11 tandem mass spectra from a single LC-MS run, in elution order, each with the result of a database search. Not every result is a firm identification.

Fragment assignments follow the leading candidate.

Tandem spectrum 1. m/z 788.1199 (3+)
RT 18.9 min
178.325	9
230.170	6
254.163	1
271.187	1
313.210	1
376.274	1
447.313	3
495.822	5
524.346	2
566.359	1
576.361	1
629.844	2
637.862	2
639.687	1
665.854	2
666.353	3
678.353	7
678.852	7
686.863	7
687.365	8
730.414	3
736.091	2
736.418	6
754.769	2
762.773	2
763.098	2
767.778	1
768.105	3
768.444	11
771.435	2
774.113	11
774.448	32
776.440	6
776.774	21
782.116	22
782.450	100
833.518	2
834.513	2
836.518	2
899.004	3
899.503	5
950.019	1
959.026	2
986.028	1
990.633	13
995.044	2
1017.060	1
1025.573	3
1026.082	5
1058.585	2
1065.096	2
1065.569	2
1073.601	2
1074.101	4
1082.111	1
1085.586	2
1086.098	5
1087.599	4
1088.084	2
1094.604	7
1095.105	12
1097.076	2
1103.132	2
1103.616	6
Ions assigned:
parent-NH3 3+	782.450
parent-H2O 3+	782.116
y5	990.633
y16-NH3 2+	1095.105
b12 2+ isotope	687.365
b12 2+	686.863
y16-H2O 2+	1094.604
b12-NH3 2+ isotope	678.852
b12-NH3 2+	678.353
cleaved tag	230.170
y16 2+	1103.616
y10-NH3 2+	736.418
y15 2+ isotope	1026.082
y13 2+ isotope	899.503
y5 2+	495.822
y13 2+	899.004
y2	447.313
y15 2+	1025.573
y16 3+	736.091
b2	313.210
y15-NH3 2+	1017.060
y3	576.361
b4	566.359
y1	376.274
int. RP	254.163
b15-NH3 2+	950.019
Rank 1: RRPRPPNAPSQDGK[TMT6plex]EAK[TMT6plex], probability 60%
Measured neutral mass: 2361.338 Da

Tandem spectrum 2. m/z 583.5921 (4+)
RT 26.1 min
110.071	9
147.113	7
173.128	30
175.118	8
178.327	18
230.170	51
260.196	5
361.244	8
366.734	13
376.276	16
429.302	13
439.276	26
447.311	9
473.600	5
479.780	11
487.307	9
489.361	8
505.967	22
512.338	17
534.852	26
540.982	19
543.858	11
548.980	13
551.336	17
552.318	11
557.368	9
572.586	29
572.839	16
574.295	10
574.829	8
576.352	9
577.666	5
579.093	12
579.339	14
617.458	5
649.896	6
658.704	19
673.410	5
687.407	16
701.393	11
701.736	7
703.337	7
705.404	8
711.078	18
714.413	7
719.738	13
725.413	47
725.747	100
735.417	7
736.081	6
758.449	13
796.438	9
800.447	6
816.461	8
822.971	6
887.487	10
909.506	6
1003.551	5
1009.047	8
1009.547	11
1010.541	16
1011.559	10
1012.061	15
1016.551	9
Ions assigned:
cleaved tag	230.170
a2	173.128
y7 3+	439.276
y9 3+	505.967
y12 3+	711.078
y1	376.276
b8 2+	687.407
parent-NH3 4+	579.339
y2-H2O	429.302
y4 2+	366.734
y9 2+	758.449
y10 3+	548.980
parent-H2O 4+	579.093
y6 2+	479.780
b6	887.487
y3	576.352
y2	447.311
b7	1016.551
b5	816.461
y8-NH3 2+	714.413
y10 2+	822.971
b10 2+	800.447
y7-NH3 2+	649.896
Rank 1: TVK[TMT6plex]EEAEK[TMT6plex]PEREAK[TMT6plex], probability 99%
Theoretical neutral mass: 2330.3414 Da | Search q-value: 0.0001 | Measured neutral mass: 2330.339 Da | Order taken from the database: T1-V2, K3-E4, P9-E10

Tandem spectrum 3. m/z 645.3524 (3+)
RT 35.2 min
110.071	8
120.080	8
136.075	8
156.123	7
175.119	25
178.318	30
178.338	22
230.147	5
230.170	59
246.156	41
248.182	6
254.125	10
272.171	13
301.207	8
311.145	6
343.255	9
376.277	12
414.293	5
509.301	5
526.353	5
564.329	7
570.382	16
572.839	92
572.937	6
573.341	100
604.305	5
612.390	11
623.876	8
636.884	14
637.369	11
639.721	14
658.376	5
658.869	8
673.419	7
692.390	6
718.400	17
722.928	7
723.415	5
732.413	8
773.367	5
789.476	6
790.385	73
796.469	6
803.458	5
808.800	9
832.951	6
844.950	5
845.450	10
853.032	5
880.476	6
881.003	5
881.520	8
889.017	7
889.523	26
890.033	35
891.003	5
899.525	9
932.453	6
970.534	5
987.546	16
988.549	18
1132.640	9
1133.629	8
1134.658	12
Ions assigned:
y8 2+ isotope	573.341
y8 2+	572.839
b7	790.385
cleaved tag	230.170
y2	246.156
y1	175.119
b2-NH3	254.125
b13 2+ isotope	845.450
int. PAK[TMT6plex]FPE	899.525
Y immonium	136.075
F immonium	120.080
y8-NH3 2+	564.329
b3-NH3	311.145
b14 2+	880.476
b10 2+	658.376
int. PAK[TMT6plex]	526.353
b13 2+	844.950
b7-NH3	773.367
Rank 1: NRGYLADPAK[TMT6plex]FPEAR, probability 55%
Measured neutral mass: 1933.035 Da

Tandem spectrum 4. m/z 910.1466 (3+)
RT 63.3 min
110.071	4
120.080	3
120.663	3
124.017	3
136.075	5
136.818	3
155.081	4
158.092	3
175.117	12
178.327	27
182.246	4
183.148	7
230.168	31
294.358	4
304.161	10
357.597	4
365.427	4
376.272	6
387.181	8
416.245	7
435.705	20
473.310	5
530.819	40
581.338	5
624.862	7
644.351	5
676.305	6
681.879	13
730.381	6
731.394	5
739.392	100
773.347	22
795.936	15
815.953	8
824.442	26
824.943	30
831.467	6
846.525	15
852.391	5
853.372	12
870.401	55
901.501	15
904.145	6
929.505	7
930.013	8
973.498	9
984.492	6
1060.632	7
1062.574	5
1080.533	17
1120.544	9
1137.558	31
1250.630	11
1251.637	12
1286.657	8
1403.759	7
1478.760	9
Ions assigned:
b10 2+	739.392
y7	870.401
b6 2+	530.819
y10	1137.558
cleaved tag	230.168
b12 2+ isotope	824.943
b12 2+	824.442
y6	773.347
y7 2+	435.705
y9	1080.533
b11 2+	795.936
b9 2+	681.879
y7-NH3	853.372
y1	175.117
y11 isotope	1251.637
y11	1250.630
y2	304.161
y10-NH3	1120.544
b14 2+ isotope	930.013
y6 2+	387.181
b6	1060.632
b8 2+	624.862
b14 2+	929.505
b10-H2O 2+	730.381
y5	676.305
parent-NH3 3+	904.145
b5 2+	473.310
b7 2+	581.338
y7-H2O	852.391
int. GP	155.081
y1-NH3	158.092
Rank 1: [TMT6plex]-GK[TMT6plex]TSLDTSNDLGPLPPGWEER as its M+1 isotope, probability 99%
Theoretical neutral mass: 2726.4281 Da | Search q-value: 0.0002 | Measured neutral mass: 2727.418 Da (M+1 peak) | Order taken from the database: G1-L5, P13-L14, G17-E19

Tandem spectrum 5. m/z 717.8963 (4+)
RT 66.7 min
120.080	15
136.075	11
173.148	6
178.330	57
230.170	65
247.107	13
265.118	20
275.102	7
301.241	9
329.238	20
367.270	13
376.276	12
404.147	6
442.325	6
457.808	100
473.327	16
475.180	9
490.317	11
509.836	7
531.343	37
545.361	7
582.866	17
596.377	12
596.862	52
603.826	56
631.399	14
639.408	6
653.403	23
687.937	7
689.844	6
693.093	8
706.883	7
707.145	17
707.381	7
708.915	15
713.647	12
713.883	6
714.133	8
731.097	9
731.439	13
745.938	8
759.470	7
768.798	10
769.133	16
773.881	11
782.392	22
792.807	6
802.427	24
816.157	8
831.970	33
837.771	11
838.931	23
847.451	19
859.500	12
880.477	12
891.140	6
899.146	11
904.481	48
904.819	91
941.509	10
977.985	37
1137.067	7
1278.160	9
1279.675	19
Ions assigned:
b4 2+	457.808
cleaved tag	230.170
y10 2+	603.826
b6 2+	596.862
b5 2+	531.343
y17 2+	977.985
b11 2+	831.970
y7	802.427
y15 2+	838.931
b7 2+	653.403
y14 2+	782.392
b1	329.238
y20 3+	847.451
b8-NH3 2+	708.915
F immonium	120.080
y1	376.276
parent-NH3 4+	713.647
y14-NH3 2+	773.881
y3	490.317
y8-NH3	941.509
a1	301.241
b9 2+	745.938
y12 2+	689.844
b2	442.325
Rank 1: [TMT6plex]-VIK[TMT6plex]DFMIQGGDFTRGD[Dehydrated]GTGGK[TMT6plex], probability 55%; [TMT6plex]-VIK[TMT6plex]DFMIQGGDFTRGDGT[Dehydrated]GGK[TMT6plex], probability 30%
The peaks do not settle the modification site.
Measured neutral mass: 2867.556 Da

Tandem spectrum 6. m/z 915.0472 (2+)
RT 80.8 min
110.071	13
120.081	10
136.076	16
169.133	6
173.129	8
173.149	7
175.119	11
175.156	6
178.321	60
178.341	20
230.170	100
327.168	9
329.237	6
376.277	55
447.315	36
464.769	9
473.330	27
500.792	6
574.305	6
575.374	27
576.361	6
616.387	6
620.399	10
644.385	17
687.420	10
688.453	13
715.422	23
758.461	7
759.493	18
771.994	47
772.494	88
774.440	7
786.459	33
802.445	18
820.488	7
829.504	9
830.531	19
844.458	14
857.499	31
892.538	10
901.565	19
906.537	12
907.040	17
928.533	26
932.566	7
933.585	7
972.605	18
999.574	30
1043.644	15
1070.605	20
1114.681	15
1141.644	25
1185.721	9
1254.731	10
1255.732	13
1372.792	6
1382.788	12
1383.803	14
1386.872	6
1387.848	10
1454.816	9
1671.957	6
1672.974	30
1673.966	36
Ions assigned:
cleaved tag	230.170
y1	376.277
y2	447.315
b5	786.459
b6	857.499
b8	999.574
y3	575.374
b7	928.533
b10	1141.644
b4	715.422
b9	1070.605
y6	830.531
y7	901.565
y5	759.493
y8	972.605
b3	644.385
parent-NH3 2+ isotope	907.040
y9	1043.644
y10	1114.681
b12 isotope	1383.803
b11 isotope	1255.732
y4	688.453
b12	1382.788
parent-NH3 2+	906.537
b11	1254.731
a6	829.504
b7 2+	464.769
y11	1185.721
a5	758.461
b1	329.237
a3	616.387
Rank 1: [TMT6plex]-VDK[Lactyl]AAAAAAALQAK[TMT6plex], probability 75%
Measured neutral mass: 1828.080 Da

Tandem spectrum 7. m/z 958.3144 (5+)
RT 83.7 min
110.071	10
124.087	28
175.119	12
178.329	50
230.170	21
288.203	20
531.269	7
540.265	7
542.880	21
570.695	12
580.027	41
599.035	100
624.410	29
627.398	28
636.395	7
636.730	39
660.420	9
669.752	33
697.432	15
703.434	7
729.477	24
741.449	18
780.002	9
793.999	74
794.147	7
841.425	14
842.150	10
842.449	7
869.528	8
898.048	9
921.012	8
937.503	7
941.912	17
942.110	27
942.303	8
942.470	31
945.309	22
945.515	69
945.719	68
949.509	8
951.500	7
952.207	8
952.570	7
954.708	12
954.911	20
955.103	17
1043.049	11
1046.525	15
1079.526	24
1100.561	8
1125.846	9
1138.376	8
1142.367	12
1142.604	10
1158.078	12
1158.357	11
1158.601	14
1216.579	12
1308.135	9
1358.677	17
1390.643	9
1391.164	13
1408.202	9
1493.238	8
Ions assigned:
b10 2+	793.999
parent-CH4SO 5+ isotope	945.515
parent-CH4SO 5+ 2nd isotope	945.719
b14 3+	669.752
y7	942.470
b7 2+	624.410
y8	1079.526
b9 2+	729.477
parent-CH4SO 5+	945.309
b6 2+	542.880
cleaved tag	230.170
parent-NH3 5+ isotope	954.911
y2	288.203
b16 3+	741.449
y6	841.425
y9	1216.579
y1	175.119
parent-NH3 5+	954.708
H immonium	110.071
y8 2+	540.265
b15 3+	703.434
Rank 1: [TMT6plex]-GILTLK[TMT6plex]YPIEHGIITNWDDM[Oxidation]EK[TMT6plex]IWHHTFYNELR as its M+1 isotope, probability 85%
Theoretical neutral mass: 4785.5350 Da | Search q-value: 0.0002 | Measured neutral mass: 4786.536 Da (M+1 peak) | Order taken from the database: G1-K6, P8-I9, H11-I14, W17-W24, F28-E31

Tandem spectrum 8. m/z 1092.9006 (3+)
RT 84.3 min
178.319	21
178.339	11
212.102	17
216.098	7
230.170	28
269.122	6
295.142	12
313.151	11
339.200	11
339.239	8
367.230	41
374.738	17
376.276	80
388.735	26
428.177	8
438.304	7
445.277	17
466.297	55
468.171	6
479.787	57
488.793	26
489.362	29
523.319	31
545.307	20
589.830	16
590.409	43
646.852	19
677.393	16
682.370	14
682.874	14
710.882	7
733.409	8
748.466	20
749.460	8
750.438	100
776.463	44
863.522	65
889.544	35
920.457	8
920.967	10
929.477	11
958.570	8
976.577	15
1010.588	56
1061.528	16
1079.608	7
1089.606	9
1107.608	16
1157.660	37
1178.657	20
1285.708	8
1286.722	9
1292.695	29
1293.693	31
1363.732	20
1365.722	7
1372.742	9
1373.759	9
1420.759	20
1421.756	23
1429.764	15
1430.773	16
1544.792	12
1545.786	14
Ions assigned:
y4	750.438
y1	376.276
y5	863.522
b8-H2O 2+	479.787
y6	1010.588
b2	466.297
b6	776.463
y3	590.409
b1	367.230
y7	1157.660
b7	889.544
b11 isotope	1293.693
b3	523.319
b11	1292.695
y2	489.362
cleaved tag	230.170
b8 2+	488.793
b6 2+	388.735
b13 isotope	1421.756
b9-H2O 2+	545.307
b13	1420.759
b12	1363.732
b10	1178.657
a6	748.466
b11 2+	646.852
b7 2+	445.277
int. PN	212.102
b9	1107.608
y10 isotope	1430.773
b5	677.393
b10 2+	589.830
b8	976.577
y10	1429.764
y11 isotope	1545.786
b12 2+ isotope	682.874
b12 2+	682.370
y11	1544.792
int. FF	295.142
int. PNT	313.151
b5 2+	339.200
y14-NH3 2+ isotope	920.967
y8 isotope	1286.722
y9	1372.742
b9-H2O	1089.606
y8	1285.708
a1	339.239
y14-NH3 2+	920.457
b8-H2O	958.570
int. PNTN[Deamidated]	428.177
y4-NH3	733.409
a2	438.304
b13 2+	710.882
int. NT	216.098
int. GPN	269.122
Rank 1: [TMT6plex]-HVGPGVLSMANAGPNTN[Deamidated]GSQFFIC[Carbamidomethyl]TIK[TMT6plex], probability 95%
Theoretical neutral mass: 3275.6837 Da | Measured neutral mass: 3275.680 Da | Order taken from the database: P4-G5, P14-T16

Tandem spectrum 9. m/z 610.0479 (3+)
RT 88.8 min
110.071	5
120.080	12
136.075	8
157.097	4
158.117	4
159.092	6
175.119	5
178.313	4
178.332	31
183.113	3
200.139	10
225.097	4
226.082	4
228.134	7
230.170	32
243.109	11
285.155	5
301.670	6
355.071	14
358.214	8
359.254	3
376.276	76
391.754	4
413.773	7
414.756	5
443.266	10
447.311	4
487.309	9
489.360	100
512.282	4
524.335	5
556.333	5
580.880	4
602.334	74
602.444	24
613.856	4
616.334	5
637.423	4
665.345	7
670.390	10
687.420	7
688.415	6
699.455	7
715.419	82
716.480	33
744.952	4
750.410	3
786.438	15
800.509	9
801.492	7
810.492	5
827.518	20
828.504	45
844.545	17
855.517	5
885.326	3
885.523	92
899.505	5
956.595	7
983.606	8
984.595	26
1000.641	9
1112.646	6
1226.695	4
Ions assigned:
y2	489.360
b6	885.523
b4	715.419
y1	376.276
b3	602.334
b5	828.504
y4	716.480
cleaved tag	230.170
b7	984.595
y3	602.444
y5-NH3	827.518
y5	844.545
int. QN	243.109
b6 2+	443.266
int. VQ-CO	200.139
b10 2+	670.390
a5	800.509
y7	1000.641
b2	487.309
y7-NH3	983.606
b4 2+	358.214
a4	687.420
int. VQ	228.134
y4-NH3	699.455
a7	956.595
b8	1112.646
b3 2+	301.670
int. GVQ	285.155
b5 2+	414.756
b5-H2O	810.492
b9 2+	613.856
int. GV	157.097
b9	1226.695
y1-NH3	359.254
Rank 1: [TMT6plex]-GK[Lactyl]DLIGVQNLLK[TMT6plex], probability 75%
Measured neutral mass: 1827.122 Da

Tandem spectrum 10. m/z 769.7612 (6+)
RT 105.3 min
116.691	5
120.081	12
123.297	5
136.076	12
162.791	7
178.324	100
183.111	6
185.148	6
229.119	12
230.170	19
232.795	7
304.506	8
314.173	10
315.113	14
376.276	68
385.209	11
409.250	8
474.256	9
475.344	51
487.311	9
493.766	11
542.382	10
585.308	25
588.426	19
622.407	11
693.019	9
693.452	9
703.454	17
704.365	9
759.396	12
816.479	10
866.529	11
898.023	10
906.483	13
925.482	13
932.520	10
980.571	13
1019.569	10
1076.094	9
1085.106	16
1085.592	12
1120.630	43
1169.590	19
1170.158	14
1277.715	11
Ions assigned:
y1	376.276
y2	475.344
b17 2+	1120.630
cleaved tag	230.170
y3	588.426
y4	703.454
b16 2+	1085.106
b18 2+	1170.158
int. PGC[Carbamidomethyl]	315.113
y6	980.571
int. DL	229.119
F immonium	120.081
Y immonium	136.076
y11-H2O 2+	759.396
y5	866.529
int. AVVD	385.209
b12 2+	898.023
b15-H2O 2+	1019.569
int. VVD	314.173
b13-H2O 2+	932.520
y10 2+	704.365
b16-H2O 2+	1076.094
Rank 1: STSIQSFK[TMT6plex]DK[TMT6plex]TISSSLAVVDLIDAIQPGC[Carbamidomethyl]INYDLVK[TMT6plex], probability 90%
Theoretical neutral mass: 4612.5282 Da | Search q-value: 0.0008 | Measured neutral mass: 4612.524 Da | Order taken from the database: S1-I12, S13-L16, V19-Q26, P27-I30

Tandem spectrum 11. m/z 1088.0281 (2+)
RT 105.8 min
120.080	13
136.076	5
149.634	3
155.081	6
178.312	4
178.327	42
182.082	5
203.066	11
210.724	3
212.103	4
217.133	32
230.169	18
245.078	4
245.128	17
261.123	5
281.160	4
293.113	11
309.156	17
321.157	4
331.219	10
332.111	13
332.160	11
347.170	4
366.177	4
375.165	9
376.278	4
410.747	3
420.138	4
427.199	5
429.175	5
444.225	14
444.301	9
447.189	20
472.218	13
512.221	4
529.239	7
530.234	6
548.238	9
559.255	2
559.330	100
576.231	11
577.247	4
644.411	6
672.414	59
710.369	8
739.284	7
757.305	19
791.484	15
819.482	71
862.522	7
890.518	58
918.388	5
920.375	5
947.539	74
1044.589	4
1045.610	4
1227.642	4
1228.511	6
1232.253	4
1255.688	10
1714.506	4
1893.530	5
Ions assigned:
b3	559.330
b7	947.539
b5	819.482
b4	672.414
b6	890.518
int. PF-CO	217.133
int. PFSD	447.189
y6	757.305
cleaved tag	230.169
int. PPN	309.156
int. PF	245.128
a5	791.484
int. SDE	332.111
F immonium	120.080
int. PPNY	472.218
int. PFSDE	576.231
y2-H2O	293.113
int. PFS	332.160
int. SD	203.066
b1	331.219
b10	1255.688
b2	444.301
int. PNY	375.165
y6-H2O	739.284
a6	862.522
y10	1228.511
int. GP	155.081
int. YP	261.123
y1	182.082
y7	920.375
Y immonium	136.076
int. DE	245.078
int. PN	212.103
b8	1044.589
int. GPPN	366.177
Rank 1: [TMT6plex]-TLDIFAGPPNYPFSDEY, probability 99%
Theoretical neutral mass: 2174.0411 Da | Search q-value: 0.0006 | Measured neutral mass: 2174.042 Da | Order taken from the database: P9-N10, P12-E16

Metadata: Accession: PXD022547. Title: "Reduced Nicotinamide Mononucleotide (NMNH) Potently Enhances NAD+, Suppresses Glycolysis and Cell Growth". The sample comes from Homo sapiens. Recorded for this sample: material: cultured cells. Digestion protease: trypsin. Instrument: Orbitrap Fusion Lumos; fragmentation: HCD.